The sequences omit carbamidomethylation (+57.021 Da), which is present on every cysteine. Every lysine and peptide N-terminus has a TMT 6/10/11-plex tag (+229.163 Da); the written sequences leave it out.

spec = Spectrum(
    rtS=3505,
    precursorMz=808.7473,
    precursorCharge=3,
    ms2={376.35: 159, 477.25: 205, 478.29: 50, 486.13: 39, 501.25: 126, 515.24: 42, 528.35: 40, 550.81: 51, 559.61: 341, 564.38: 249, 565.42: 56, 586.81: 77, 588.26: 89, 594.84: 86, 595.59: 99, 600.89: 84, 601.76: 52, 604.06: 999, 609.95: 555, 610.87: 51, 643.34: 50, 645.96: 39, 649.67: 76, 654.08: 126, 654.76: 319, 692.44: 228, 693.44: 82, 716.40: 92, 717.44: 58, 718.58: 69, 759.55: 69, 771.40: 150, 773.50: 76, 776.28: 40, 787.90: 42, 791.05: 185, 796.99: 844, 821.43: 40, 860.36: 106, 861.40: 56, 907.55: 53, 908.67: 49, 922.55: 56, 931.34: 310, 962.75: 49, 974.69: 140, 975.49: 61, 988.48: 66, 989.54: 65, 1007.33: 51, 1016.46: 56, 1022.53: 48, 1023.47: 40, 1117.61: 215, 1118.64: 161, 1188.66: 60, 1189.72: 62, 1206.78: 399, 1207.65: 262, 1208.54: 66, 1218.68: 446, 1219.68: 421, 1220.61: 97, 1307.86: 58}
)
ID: ASISQGSQETPSDSQQSTK
Estimated confidence: very high, 99%
Formula: C93[13C]8H168N26[15N]2O40
Calculated monoisotopic mass: 2423.2182 Da
Mass error: +0.8 ppm
Bonds covered: 14 of 18
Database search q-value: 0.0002
Species: Paratrimastix pyriformis
Residues whose order the peaks leave open: A1-I3, P11-S12, S14-Q15
Annotated peaks:
y1	376.35
y2	477.25
y3	564.38
y4	692.44
y6	907.55
y7	1022.53
y9	1206.78
y9 2+	604.06
y10 2+	654.76
b3	501.25
b4	588.26
b5	716.40
b6	773.50
b7	860.36
b8	988.48
b9	1117.61
b9 2+	559.61
b10	1218.68
b10 2+	609.95
b13 2+	759.55
b16 2+	931.34
b17 2+	974.69
y9-H2O	1188.66
y9-H2O 2+	594.84
b10-H2O 2+	600.89
y2 isotope	478.29
y3 isotope	565.42
y4 isotope	693.44
b7 isotope	861.40
b9 isotope	1118.64
y9 isotope	1207.65
b10 isotope	1219.68

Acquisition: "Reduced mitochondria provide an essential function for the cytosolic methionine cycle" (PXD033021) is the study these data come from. This sample is of Paratrimastix pyriformis origin. Experimental condition: material: cells; tmt channels: differential centrifugation subcellular fractions (LOPIT). Protein cleavage by trypsin. The spectra come from Orbitrap Fusion, and fragmentation was by CID. The fragment scans are low resolution (about ±0.5 m/z).